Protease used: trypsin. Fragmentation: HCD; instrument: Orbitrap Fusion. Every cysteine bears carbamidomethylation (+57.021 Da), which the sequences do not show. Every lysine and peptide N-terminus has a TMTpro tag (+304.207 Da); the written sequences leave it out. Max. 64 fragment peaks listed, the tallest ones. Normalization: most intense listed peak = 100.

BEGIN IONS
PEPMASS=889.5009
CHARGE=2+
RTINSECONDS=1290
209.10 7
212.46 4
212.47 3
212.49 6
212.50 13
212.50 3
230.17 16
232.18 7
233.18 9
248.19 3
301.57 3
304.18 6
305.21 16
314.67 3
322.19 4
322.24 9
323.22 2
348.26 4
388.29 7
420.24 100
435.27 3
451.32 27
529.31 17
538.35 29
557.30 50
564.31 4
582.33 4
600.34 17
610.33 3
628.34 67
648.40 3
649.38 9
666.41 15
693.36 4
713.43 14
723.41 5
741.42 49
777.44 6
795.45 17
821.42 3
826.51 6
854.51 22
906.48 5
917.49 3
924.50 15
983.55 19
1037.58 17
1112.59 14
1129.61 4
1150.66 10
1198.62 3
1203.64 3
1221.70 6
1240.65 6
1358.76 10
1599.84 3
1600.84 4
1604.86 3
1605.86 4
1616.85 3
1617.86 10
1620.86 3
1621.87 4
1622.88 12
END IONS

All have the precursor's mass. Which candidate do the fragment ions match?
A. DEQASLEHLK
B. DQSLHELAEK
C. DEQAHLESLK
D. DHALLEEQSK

D, sequence DHALLEEQSK. The b and y ion matches total 3 for A, 5 for B, 3 for C and 17 for D.

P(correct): 0.99
Assigned peaks: b1 = 420.24 | b3 = 628.34 | b2 = 557.30 | b4 = 741.42 | y2 = 538.35 | y1 = 451.32 | b5 = 854.51 | b6 = 983.55 | a2 = 529.31 | a3 = 600.34 | y6 = 1037.58 | y4 = 795.45 | whole tag = 305.21 | y5 = 924.50 | y3 = 666.41 | a4 = 713.43 | b7 = 1112.59 | y7 = 1150.66 | y9 = 1358.76 | y3-NH3 = 649.38 | internal HA = 209.10 | y8 = 1221.70 | y4-H2O = 777.44 | a5 = 826.51 | b8 = 1240.65 | b4-H2O = 723.41 | y5-H2O = 906.48 | internal HAL = 322.19 | internal HALL = 435.27 | b3-H2O = 610.33 | y3-H2O = 648.40